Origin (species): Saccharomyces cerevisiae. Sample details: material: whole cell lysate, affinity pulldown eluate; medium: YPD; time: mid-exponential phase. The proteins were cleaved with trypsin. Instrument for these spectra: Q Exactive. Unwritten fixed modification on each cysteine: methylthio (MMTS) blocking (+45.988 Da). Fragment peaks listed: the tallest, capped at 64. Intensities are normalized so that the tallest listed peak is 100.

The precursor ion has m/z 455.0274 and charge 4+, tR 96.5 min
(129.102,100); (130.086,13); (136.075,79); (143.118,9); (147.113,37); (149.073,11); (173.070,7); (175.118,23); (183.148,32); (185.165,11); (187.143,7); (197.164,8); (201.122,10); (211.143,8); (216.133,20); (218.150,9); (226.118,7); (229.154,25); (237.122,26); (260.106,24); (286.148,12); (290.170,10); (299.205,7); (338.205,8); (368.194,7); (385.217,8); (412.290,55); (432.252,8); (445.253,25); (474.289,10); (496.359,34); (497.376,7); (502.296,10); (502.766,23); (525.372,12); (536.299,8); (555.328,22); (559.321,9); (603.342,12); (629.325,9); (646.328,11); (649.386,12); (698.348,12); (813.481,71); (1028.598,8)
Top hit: KGLLLTYSKPLTGQGLK
Conf.: near certain, 99%
Modifications: none
Formula: C84H145N21O23
Error: -0.9 ppm
Protein: Probable ATP-dependent RNA helicase DHR1 (ECM16, Q04217)
Position in protein: 1184-1200
Organism: Saccharomyces cerevisiae
Residues whose order the peaks leave open: K1-L3, T6-Y7, S8-K9, P10-L11, G13-L16
Interpreted peaks: 129.102 is y1-H2O, 130.086 is y1-NH3, 136.075 is imm(Y), 147.113 is y1, 299.205 is b3, 412.290 is b4, 497.376 is a5, 502.296 is y5, 525.372 is b5, 603.342 is y6, 649.386 is b12-H2O++, 813.481 is y8, 1028.598 is y10